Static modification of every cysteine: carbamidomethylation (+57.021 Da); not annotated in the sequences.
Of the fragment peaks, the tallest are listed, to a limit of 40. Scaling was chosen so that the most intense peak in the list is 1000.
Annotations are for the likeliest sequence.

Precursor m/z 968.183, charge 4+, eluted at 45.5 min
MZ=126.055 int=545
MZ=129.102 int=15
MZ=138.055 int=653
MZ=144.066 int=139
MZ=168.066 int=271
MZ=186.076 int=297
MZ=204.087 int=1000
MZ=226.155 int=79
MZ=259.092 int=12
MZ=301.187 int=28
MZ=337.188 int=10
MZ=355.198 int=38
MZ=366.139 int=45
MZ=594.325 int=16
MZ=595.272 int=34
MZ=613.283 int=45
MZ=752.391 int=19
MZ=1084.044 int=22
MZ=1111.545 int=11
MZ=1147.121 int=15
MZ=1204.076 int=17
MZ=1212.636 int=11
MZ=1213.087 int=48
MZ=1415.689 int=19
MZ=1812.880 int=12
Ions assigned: nothing assigned
Sequence: unknown

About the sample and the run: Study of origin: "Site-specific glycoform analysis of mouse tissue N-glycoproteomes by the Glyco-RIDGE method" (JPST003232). The sample originates from Mus musculus. For digestion, trypsin was used. Spectra from LTQ Orbitrap Velos.